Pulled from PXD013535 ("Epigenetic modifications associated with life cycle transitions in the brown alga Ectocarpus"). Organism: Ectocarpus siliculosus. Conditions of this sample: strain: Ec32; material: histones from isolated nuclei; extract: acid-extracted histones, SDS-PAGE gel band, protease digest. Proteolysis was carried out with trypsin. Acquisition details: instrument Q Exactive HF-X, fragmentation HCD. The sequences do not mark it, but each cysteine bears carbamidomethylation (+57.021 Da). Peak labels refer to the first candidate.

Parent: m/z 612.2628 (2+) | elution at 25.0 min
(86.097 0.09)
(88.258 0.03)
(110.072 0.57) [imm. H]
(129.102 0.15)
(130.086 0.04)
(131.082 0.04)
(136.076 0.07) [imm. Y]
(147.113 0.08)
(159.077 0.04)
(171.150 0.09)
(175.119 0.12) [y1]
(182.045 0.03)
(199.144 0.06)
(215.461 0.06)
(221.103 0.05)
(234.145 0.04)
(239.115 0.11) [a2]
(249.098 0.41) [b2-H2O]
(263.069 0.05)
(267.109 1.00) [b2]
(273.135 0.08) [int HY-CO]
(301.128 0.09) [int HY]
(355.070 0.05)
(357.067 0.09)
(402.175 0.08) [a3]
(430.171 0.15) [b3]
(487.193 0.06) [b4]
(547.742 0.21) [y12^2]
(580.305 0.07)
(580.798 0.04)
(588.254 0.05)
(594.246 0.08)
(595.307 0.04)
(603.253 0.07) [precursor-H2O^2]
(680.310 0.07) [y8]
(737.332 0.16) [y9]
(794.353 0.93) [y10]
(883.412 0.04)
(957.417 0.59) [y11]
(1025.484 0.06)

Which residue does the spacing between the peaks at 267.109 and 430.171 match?
The spacing comes out at 163.062. That corresponds to tyrosine (Y), residue mass 163.063.

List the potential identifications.
(ac)-SHYGGGGGGYGGR
Probability: 99%

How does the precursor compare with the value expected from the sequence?
A theoretical m/z of 612.2631 puts the error at -0.4 ppm.

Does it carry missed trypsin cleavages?
No site was missed.

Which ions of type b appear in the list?
b2, b3 and b4.

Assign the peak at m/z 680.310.
The signal at m/z 680.310 is annotated y8: the last 8 residues (GGGGYGGR), charge 1+.